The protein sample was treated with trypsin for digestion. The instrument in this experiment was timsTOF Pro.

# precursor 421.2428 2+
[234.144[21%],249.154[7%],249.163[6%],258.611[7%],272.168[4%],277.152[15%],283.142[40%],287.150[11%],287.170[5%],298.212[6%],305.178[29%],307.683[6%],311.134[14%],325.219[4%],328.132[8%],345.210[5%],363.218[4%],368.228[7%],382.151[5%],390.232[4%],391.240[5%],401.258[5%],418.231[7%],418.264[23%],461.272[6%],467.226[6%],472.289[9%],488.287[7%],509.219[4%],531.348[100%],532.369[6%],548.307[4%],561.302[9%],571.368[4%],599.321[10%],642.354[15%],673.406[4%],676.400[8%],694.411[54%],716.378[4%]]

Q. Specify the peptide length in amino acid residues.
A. 7 residues long.

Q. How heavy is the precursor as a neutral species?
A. 840.471 Da, obtained as 2 × (m/z − 1.00728).

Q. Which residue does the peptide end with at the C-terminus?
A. Lysine, symbol K.

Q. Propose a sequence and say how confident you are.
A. FYILASK (99%)

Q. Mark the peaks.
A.
mz,ion
234.144,y2
277.152,int(YI)
283.142,a2
287.170,y3-H2O
298.212,int(ILA)
305.178,y3
311.134,b2
418.264,y4
461.272,int(YILA)
531.348,y5
676.400,y6-H2O
694.411,y6

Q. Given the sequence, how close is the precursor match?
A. Against the calculated m/z of 421.2445, the error is -4.1 ppm.

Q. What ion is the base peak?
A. The identity of the m/z 531.348 peak is y5: the last 5 residues (ILASK), charge 1+.